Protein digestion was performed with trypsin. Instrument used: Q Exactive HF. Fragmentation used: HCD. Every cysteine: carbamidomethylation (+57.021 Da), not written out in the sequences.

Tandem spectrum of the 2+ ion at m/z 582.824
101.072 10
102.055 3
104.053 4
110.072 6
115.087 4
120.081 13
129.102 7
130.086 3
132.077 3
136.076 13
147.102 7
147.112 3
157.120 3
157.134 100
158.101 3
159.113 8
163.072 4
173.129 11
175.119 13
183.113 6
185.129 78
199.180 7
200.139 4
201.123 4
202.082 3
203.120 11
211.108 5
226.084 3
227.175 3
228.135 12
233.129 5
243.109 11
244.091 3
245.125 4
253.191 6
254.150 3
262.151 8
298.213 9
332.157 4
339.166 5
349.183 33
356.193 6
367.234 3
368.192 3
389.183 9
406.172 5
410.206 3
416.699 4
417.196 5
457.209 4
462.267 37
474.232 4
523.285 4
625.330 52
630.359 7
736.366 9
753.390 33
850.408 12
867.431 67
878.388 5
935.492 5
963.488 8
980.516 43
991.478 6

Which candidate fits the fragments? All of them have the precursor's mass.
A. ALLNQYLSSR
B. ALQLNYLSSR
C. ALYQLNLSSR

Best fit: A
b and y ions matched to peaks: 10 for A, 7 for B and 6 for C.

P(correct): 99%
Explained peaks: 175.12 y1 | 262.15 y2 | 349.18 y3 | 462.27 y4 | 625.33 y5 | 753.39 y6 | 867.43 y7 | 980.52 y8 | 185.13 b2 | 298.21 b3 | 245.13 y2-NH3 | 332.16 y3-NH3 | 736.37 y6-NH3 | 368.19 y6-H2O++ | 850.41 y7-NH3 | 963.49 y8-NH3 | 523.29 b5-NH3 | 157.13 a2 | 173.13 internal LS-CO | 183.11 internal LS-H2O | 199.18 internal LL-CO | 200.14 internal LN-CO | 201.12 internal LS | 227.18 internal LL | 228.14 internal LN | 243.11 internal NQ | 356.19 internal LNQ | 406.17 internal NQY | 101.07 imm. Q | 136.08 imm. Y